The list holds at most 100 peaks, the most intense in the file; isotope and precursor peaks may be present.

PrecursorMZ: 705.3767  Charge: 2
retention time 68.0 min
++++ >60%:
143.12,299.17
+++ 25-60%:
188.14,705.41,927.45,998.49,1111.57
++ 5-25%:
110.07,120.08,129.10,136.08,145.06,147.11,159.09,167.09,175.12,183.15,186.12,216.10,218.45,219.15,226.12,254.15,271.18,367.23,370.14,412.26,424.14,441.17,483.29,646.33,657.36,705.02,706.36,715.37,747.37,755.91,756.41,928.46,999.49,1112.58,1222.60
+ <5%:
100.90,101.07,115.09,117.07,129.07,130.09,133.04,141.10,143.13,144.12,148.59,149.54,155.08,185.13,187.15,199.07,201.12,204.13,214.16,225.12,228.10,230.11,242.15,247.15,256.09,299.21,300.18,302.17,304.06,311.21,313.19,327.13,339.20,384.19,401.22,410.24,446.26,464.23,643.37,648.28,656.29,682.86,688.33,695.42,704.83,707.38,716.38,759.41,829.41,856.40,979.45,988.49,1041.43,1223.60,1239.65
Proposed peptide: [Carbamidomethyl]-IQIAPDSGGLPER (very likely)
Formula: C60H100N18O21
Calculated monoisotopic mass: 1408.7310 Da
Matched intensity: 52%
Source protein: Far upstream element-binding protein 1 (FUBP1, Q96AE4)
Organism: Homo sapiens
Observed mass: 1408.739 Da
Order not shown by the fragments: P5-D6, S7-L10, P11-E12
Assignments: y1 175.12 | y3 401.22 | y7 715.37 | y9 927.45 | y9(2+) 464.23 | y10 998.49 | y11 1111.57 | y12 1239.65 | b2 299.17 | b3 412.26 | b4 483.29 | y3-17 384.19 | y12-17 1222.60 | a1 143.12 | a2 271.18 | int. SG-28 117.07 | int. SG 145.06 | int. IA 185.13 | int. QI-28 214.16 | int. QI 242.15 | int. QIA 313.19 | int. QIAP 410.24 | immonium Q 101.07 | a1+i 144.12 | b2+i 300.18 | y7+i 716.38 | y9+i 928.46 | y10+i 999.49 | y11+i 1112.58 | y12-17+i 1223.60

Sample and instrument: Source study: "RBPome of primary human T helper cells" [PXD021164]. Sampled organism(s): Homo sapiens. Digested with trypsin. Data were collected with HCD fragmentation on Q Exactive HF.